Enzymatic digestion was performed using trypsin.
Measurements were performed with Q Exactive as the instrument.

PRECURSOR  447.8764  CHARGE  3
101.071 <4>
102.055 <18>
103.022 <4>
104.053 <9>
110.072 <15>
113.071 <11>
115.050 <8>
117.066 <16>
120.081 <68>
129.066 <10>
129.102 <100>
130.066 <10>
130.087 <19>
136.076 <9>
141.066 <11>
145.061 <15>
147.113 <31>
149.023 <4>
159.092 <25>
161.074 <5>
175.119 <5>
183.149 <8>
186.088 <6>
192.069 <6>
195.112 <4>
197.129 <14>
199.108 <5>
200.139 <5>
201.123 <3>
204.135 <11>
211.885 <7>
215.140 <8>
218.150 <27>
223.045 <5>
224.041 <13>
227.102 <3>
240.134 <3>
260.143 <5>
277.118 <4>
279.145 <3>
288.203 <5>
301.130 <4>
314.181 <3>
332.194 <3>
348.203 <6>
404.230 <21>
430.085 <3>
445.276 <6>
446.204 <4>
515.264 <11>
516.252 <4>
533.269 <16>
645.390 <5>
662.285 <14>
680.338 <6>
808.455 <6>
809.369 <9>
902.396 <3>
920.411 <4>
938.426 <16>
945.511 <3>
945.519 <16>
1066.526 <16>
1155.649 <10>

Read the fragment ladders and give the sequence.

The precursor sits at m/z 447.8764 with charge 3+, so the neutral mass is 1340.607 Da.

The y series is read from the C-terminus and starts from water plus a proton (19.018):
y1 147.113: +128.095 = K
y2 218.150: +71.037 = A
y3 404.230: +186.080 = W
y4 533.269: +129.039 = E
y5 680.338: +147.069 = F
y6 809.369: +129.031 = E
y7 938.426: +129.057 = E
y8 1066.526: +128.100 = K
From the last y ion to the intact peptide (MH+): 275.09 = perhaps M(+15.99) + Q (order unknown)

Take a proton (1.007) as the start and read the b series from the N-terminus:
b2 145.061: +144.054 = perhaps G + S (order unknown)
b? 662.285: +517.224 = a gap, not read here

Across the two ladders, b 145.061 to the complement of y 1066.526: 131.03 = M

The steps fix (144.054 Da)MKEEFEWAK, where a mass stands for residues that they leave open.

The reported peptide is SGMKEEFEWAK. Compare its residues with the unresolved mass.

The gap of 144.054 is SG, calculated 144.053.
Calculated mass 1340.607 Da; observed 1340.607 Da.

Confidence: 0.99
Peaks accounted for: 102.055 immonium E, 104.053 immonium M, 117.066 a2, 120.081 immonium F, 129.102 y1-18, 130.087 y1-17, 145.061 b2, 147.113 y1, 159.092 immonium W, 200.139 y2-18, 201.123 y2-17, 218.150 y2, 260.143 internal-MK, 277.118 internal-EF, 404.230 y3, 446.204 internal-GMKE, 515.264 y4-18, 516.252 y4-17, 533.269 y4, 662.285 b6, 680.338 y5, 809.369 y6, 920.411 y7-18, 938.426 y7, 1066.526 y8